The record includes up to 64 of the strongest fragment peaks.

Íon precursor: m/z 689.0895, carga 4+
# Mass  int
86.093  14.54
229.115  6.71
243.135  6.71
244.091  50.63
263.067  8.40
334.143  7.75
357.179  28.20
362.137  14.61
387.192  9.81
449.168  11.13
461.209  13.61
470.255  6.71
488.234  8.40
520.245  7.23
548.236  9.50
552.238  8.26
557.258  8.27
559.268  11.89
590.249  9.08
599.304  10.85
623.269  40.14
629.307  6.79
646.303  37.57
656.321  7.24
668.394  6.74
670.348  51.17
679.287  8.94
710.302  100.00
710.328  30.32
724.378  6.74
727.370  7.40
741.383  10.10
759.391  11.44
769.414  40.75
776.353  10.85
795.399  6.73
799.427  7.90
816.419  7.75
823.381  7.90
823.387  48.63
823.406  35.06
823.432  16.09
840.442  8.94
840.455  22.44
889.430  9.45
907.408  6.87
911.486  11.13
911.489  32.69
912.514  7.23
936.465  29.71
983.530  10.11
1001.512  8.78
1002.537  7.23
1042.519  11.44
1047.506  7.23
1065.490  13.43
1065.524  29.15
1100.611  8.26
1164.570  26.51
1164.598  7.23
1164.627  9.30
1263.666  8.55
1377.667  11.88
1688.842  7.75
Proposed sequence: DQIIEAVAAMSVM[Oxidation]DVVELISAM[Oxidation]EEK
Est. probability: 70%
Alternatives: DQIIEAVAAM[Oxidation]SVMDVVELISAM[Oxidation]EEK (confidence 30%)
Peak identities for the first candidate: y6 = 710.302, b6 = 670.348, b2 = 244.091, y7 = 823.387, b7 = 769.414, y5 = 623.269, y6-CH4SO = 646.303, y8 = 936.465, y9 = 1065.524, b3 = 357.179, y10 = 1164.570, b8-NH3 = 823.432, internal-VM[Oxidation]D = 362.137, imm L/I = 86.093, internal-VM[Oxidation]DV = 461.209, y7-CH4SO = 759.391, b10 = 1042.519, internal-SVM[Oxidation]D = 449.168, b9 = 911.486, b5 = 599.304, y3-H2O = 387.192, b8 = 840.442, y9-CH4SO = 1001.512, y11 = 1263.666, internal-M[Oxidation]D = 263.067, y4-CH4SO = 488.234, y4 = 552.238, internal-SVM[Oxidation] = 334.143, b16 = 1688.842, y9-H2O = 1047.506, internal-IE = 243.135, b4 = 470.255

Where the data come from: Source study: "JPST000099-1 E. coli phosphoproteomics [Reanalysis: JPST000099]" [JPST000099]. In terms of species, the sample is from Escherichia coli. Enzyme used for proteolysis: trypsin. Acquisition instrument: TripleTOF 5600.